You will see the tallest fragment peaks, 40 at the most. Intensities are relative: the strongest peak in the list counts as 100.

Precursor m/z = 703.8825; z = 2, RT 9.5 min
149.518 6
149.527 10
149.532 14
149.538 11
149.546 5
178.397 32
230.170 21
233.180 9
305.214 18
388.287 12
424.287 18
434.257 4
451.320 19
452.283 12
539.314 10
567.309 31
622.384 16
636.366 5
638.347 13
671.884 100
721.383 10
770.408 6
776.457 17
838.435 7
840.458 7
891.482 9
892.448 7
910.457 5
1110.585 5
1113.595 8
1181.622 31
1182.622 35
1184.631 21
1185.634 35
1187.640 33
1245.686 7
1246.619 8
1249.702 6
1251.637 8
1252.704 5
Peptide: [TMTpro]-FDAM[Oxidation]GNK[TMTpro]
Probability: 0.99
Modified residues: a TMTpro tag on the N-terminus, oxidation on M4 and a TMTpro tag on K7
Elemental formula: C49[13C]14H101N11[15N]4O18S
Mass error: -1.2 ppm
Explained intensity: 45%
Bonds covered: 5 of 6
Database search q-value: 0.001
Residues the ladder does not order: G5-N6
Labelled peaks: prec-CH4SO++ 671.884; b2+ 567.309; y1+ 451.320; a1+ 424.287; intact tag 305.214; y5-CH4SO+ 776.457; y3+ 622.384; b3+ 638.347; b1+ 452.283; a2+ 539.314; b4-CH4SO+ 721.383; y6-CH4SO+ 891.482; b6-CH4SO+ 892.448; y5+ 840.458

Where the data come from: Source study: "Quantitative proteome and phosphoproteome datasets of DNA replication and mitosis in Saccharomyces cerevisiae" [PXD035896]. The sample material stems from Saccharomyces cerevisiae. Sample details: strain: W303; material: cells; genotype: wild type; medium: YEPD (yeast extract, peptone, glucose); method: TMT isobaric labelling. The peptides come from proteins digested with trypsin. Precursor fragmentation: HCD.